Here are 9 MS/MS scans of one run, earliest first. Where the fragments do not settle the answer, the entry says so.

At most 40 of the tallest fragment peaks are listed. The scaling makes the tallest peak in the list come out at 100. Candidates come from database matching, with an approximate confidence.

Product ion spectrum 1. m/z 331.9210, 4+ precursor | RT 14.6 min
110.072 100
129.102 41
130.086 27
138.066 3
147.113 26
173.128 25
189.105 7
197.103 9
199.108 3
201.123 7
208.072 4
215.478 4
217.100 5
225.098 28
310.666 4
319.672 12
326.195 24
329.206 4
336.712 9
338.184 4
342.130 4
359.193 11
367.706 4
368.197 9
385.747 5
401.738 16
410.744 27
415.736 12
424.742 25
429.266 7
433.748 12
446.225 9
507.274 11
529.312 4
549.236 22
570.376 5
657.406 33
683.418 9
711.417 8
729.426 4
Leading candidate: SSHPEDLRAANK 90%
Formula: C54H89N19O20; Stretches of unproven order: S1-H3, P4-D6, L7-N11
Assignments: 110.07 -> Imm-H | 129.10 -> y1-H2O | 130.09 -> y1-NH3 | 147.11 -> y1 | 336.71 -> y6++ | 342.13 -> internal-PED | 507.27 -> y9++

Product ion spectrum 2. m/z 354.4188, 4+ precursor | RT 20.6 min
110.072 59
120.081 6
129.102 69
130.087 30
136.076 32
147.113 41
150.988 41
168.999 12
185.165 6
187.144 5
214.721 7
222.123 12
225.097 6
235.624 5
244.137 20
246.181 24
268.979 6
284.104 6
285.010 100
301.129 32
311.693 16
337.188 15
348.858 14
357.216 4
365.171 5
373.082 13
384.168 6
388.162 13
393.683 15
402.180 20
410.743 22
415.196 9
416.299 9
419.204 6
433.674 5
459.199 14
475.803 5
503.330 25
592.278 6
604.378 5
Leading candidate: YHTINGHNCEVK 99%
Formula: C60H91N19O19S; Stretches of unproven order: Y1-H2, I4-N5, N8-E10
Assignments: 110.07 -> Imm-H | 129.10 -> y1-H2O | 130.09 -> y1-NH3 | 136.08 -> Imm-Y | 147.11 -> y1 | 246.18 -> y2 | 301.13 -> b2 | 357.22 -> y3-H2O | 365.17 -> y6++ | 384.17 -> b3-H2O | 393.68 -> y7++ | 402.18 -> b3 | 592.28 -> y5

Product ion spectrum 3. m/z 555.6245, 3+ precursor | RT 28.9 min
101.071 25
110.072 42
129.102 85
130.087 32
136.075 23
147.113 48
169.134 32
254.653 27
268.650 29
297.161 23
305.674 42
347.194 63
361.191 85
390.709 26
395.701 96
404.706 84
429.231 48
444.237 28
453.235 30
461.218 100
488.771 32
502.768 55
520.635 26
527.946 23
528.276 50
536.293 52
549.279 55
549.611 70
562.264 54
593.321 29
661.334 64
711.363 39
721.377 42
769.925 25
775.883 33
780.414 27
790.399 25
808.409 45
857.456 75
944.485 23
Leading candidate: RELHGQSPVVTPCNK 99%
Formula: C70H117N23O22S; Stretches of unproven order: R1-H4, P12-N14
Assignments: 101.07 -> Imm-Q | 110.07 -> Imm-H | 129.10 -> y1-H2O | 130.09 -> y1-NH3 | 147.11 -> y1 | 268.65 -> b4++ | 297.16 -> b5++ | 361.19 -> b6++ | 395.70 -> b7-H2O++ | 404.71 -> b7++ | 429.23 -> y8++ | 453.24 -> b8++ | 461.22 -> y4 | 502.77 -> b9++ | 536.29 -> b4 | 562.26 -> y5 | 593.32 -> b5 | 661.33 -> y6 | 721.38 -> b6 | 780.41 -> a7 | 790.40 -> b7-H2O | 808.41 -> b7 | 857.46 -> y8 | 944.49 -> y9

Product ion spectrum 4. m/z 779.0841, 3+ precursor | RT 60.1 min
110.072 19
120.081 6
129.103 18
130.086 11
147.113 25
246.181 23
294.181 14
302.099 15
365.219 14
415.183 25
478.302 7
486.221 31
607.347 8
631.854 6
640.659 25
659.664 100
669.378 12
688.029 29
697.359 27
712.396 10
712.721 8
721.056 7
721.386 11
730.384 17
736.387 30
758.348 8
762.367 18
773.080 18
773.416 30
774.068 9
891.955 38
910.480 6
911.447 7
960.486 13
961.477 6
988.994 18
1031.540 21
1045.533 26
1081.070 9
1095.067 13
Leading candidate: AEEHRGLLSIRYPMEHGIVK 90%
Formula: C103H167N31O29S; Stretches of unproven order: A1-E3, H4-R11, P13-E15
Assignments: 110.07 -> Imm-H | 129.10 -> y1-H2O | 130.09 -> y1-NH3 | 147.11 -> y1 | 246.18 -> y2 | 631.85 -> b11++ | 669.38 -> y17+++ | 773.08 -> prec-H2O+++ | 773.42 -> prec-NH3+++ | 891.96 -> b15++ | 910.48 -> y8 | 960.49 -> b16++ | 988.99 -> b17++ | 1045.53 -> b18++ | 1095.07 -> b19++

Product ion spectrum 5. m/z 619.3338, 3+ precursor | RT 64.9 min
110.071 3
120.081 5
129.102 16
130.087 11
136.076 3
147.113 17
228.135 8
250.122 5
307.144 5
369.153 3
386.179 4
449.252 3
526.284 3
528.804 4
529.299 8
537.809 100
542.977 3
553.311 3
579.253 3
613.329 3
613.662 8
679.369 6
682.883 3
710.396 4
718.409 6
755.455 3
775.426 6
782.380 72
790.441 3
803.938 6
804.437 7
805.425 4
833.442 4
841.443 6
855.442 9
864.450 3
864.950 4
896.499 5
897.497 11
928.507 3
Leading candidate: GGDRIPADLRIISANGCK 99%
Formula: C77H134N26O25S; Stretches of unproven order: G1-D3, P6-D8, L9-R10
Assignments: 129.10 -> y1-H2O | 130.09 -> y1-NH3 | 147.11 -> y1 | 250.12 -> y2 | 307.14 -> y3 | 369.15 -> b4-NH3 | 386.18 -> b4 | 526.28 -> b10++ | 528.80 -> y10-H2O++ | 529.30 -> y10-NH3++ | 537.81 -> y10++ | 542.98 -> y15+++ | 553.31 -> internal-PADLR | 579.25 -> y6 | 613.33 -> prec-H2O+++ | 613.66 -> prec-NH3+++ | 679.37 -> y13++ | 682.88 -> b13++ | 718.41 -> b14++ | 775.43 -> b15++ | 782.38 -> b8 | 803.94 -> b16++ | 804.44 -> b16++ M+1 | 805.43 -> y8 | 855.44 -> b17++

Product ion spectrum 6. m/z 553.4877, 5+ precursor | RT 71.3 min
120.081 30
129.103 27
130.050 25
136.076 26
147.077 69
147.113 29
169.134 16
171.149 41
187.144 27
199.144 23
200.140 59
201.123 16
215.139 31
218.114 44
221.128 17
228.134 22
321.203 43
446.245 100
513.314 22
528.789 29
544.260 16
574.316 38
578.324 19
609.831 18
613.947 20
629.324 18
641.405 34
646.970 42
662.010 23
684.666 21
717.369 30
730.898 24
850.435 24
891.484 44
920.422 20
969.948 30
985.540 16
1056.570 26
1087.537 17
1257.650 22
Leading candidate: TFDHYCEYRRTPNGVVLAPVQLGK 60%
Assignments: 120.08 -> Imm-F | 129.10 -> y1-H2O | 136.08 -> Imm-Y | 147.11 -> y1 | 221.13 -> a2 | 321.20 -> y6++ | 613.95 -> b15+++ | 641.41 -> y6 | 646.97 -> b16+++ | 684.67 -> b17+++ | 920.42 -> b15++ | 969.95 -> b16++

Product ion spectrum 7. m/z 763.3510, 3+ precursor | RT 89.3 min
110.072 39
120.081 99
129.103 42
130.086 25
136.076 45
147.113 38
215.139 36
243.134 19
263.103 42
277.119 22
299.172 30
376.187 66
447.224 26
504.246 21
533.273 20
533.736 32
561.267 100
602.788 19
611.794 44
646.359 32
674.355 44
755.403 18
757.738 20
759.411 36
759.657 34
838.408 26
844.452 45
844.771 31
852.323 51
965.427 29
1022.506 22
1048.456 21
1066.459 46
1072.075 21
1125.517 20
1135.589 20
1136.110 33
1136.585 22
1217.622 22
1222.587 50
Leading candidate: ERFDSNCITPGTEFMDNLAK 90%
Formula: C97H150N26O34S2; Stretches of unproven order: E1-C7, G11-E13, F14-A19
Assignments: 120.08 -> Imm-F | 129.10 -> y1-H2O | 130.09 -> y1-NH3 | 147.11 -> y1 | 299.17 -> internal-NLA | 533.74 -> b9++ | 602.79 -> y11-H2O++ | 611.79 -> y11++ | 838.41 -> y7 | 852.32 -> b7 | 965.43 -> b8 | 1048.46 -> b9-H2O | 1066.46 -> b9 | 1125.52 -> y10 | 1222.59 -> y11

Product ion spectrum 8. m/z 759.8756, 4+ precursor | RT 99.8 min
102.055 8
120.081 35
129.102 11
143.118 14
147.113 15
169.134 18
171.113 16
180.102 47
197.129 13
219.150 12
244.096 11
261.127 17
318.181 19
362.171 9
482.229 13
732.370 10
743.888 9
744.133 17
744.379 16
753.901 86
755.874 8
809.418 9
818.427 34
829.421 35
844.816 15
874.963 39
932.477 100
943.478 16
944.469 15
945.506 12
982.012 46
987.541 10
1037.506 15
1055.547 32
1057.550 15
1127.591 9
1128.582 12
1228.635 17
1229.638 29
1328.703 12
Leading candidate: RPLFLAPDFDRWLDESDAEM(ox)ELRAK 60%
Assignments: 102.06 -> Imm-E | 120.08 -> Imm-F | 129.10 -> y1-H2O | 147.11 -> y1 | 1037.51 -> b17++ | 1328.70 -> b11
Another precursor seems to contribute: LM(ox)NESLMLVTALNPHIGYDK (3+, m/z 759.05): 261.13 -> b2 | 732.37 -> y6 | 829.42 -> y7 | 1127.59 -> y10 | 1228.64 -> y11

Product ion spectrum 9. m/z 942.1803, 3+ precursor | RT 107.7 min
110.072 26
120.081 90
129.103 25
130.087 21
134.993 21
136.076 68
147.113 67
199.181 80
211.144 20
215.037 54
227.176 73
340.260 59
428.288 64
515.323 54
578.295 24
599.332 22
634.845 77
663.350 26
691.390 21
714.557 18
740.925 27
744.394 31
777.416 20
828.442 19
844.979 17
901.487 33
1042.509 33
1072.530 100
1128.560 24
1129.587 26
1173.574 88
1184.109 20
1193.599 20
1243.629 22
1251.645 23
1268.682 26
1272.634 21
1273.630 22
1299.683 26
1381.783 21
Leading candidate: LVIVESCQRLGAIVAVTGDGVNDSPALK 85%
Formula: C122H210N34O40S; Stretches of unproven order: L1-C7, Q8-A15, G18-D23, P25-L27
Assignments: 129.10 -> y1-H2O | 130.09 -> y1-NH3 | 147.11 -> y1 | 428.29 -> y4 | 515.32 -> y5 | 578.30 -> y12-H2O++ | 663.35 -> y14-H2O++ | 744.39 -> b7 | 1072.53 -> y11 | 1173.57 -> y12 | 1272.63 -> y13 | 1273.63 -> y13 M+1

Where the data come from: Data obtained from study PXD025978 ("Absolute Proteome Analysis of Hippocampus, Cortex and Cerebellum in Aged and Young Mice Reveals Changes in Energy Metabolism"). The sample under study is from Mus musculus. Experimental condition: strain: C57BL/10J; extract: SDS lysate, MED FASP LysC and trypsin digest. Peptides were produced with trypsin as the protease. Instrument: Q Exactive HF, HCD.